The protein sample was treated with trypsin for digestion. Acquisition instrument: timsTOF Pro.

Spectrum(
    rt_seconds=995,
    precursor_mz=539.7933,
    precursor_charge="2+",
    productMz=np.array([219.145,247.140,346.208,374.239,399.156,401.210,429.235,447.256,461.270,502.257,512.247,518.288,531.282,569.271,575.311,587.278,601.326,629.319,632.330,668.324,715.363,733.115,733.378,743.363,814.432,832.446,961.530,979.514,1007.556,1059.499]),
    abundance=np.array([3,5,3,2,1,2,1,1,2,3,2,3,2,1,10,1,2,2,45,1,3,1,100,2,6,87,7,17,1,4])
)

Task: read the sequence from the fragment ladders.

For precursor m/z 539.7933 and charge 2+: neutral mass 1077.572 Da.

Take water plus a proton (19.018) as the start and read the y series from the C-terminus:
y 374.239: +355.221 = a gap, not read here
y 461.270: +87.031 = S
y 518.288: +57.018 = G
y 575.311: +57.023 = G
y 632.330: +57.019 = G
y 733.378: +101.048 = T
y 832.446: +99.068 = V
y 979.514: +147.068 = F
Subtract the last y ion from the whole peptide (MH+): 99.07 = V

b series, N-terminal residue first, counted from a proton (1.007):
b2 247.140: +246.133 = a gap consistent with F + V
b3 346.208: +99.068 = V
b4 447.256: +101.048 = T

These singly charged ions give only part of the sequence: VFVTGGGS[355.221].

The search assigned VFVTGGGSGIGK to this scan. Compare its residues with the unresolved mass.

355.221 = GIGK (calculated 355.222)
The peptide's calculated mass is 1077.582 Da.

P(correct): 99%
Peak identities:
219.145  a2
247.140  b2
346.208  b3
374.239  y4
447.256  b4
461.270  y5
518.288  y6
531.282  parent-NH3(2+)
575.311  y7
632.330  y8
715.363  y9-H2O
733.378  y9
814.432  y10-H2O
832.446  y10
979.514  y11